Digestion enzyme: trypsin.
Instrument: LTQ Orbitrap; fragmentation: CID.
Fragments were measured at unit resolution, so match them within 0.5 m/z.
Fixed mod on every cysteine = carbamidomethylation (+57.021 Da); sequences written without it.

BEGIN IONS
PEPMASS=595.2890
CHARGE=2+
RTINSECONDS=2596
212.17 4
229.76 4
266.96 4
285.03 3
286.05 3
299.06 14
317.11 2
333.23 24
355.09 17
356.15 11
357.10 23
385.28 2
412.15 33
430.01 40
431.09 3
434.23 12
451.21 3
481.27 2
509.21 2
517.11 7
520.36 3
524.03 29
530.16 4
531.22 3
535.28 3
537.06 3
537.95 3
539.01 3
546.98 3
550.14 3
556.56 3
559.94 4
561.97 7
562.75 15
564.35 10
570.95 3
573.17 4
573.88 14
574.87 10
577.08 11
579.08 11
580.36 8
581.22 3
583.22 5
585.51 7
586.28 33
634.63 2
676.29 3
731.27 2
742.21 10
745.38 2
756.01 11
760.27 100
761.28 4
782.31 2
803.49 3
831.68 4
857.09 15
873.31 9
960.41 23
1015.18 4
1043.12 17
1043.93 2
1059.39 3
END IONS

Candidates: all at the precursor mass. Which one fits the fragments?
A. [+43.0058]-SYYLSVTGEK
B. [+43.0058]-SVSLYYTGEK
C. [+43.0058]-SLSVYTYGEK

B, sequence [+43.0058]-SVSLYYTGEK.

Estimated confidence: 90%
Fragment matches:
- 333.23: y3
- 434.23: y4
- 760.27: y6
- 873.31: y7
- 960.41: y8
- 1059.39: y9
- 317.11: b3
- 430.01: b4
- 756.01: b6
- 857.09: b7
- 1043.12: b9
- 579.08: y5-H2O
- 742.21: y6-H2O
- 412.15: b4-H2O
- 299.06: b3-H2O or y5^2
- 586.28: parent-H2O^2
- 431.09: b4 iso1
- 761.28: y6 iso1
- 1043.93: b9 iso1